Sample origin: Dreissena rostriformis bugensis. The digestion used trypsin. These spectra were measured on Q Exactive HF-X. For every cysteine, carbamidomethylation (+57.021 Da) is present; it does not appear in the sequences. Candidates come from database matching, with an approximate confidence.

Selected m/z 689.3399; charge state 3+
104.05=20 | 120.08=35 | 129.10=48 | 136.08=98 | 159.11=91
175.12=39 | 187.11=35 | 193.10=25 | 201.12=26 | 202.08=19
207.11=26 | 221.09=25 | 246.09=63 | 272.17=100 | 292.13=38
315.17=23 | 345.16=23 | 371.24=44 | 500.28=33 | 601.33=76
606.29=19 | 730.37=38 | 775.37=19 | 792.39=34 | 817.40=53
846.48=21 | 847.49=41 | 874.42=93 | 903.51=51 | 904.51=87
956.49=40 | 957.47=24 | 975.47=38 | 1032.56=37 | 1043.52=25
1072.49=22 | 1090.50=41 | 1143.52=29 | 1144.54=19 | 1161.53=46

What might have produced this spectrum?
SVYQSNLLADTGSETEVPR, confident, 99%

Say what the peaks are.
- y2, 272.17
- imm(Y), 136.08
- y8, 874.42
- a2, 159.11
- y5, 601.33
- y7, 817.40
- y11, 1161.53
- y3, 371.24
- y10, 1090.50
- y1, 175.12
- int YQ, 292.13
- y6, 730.37
- y9, 975.47
- b2, 187.11
- b7, 792.39
- y4, 500.28
- y11-H2O, 1143.52
- y9-H2O, 957.47
- int SNL, 315.17
- y10-H2O, 1072.49
- b7-NH3, 775.37
- int SN, 202.08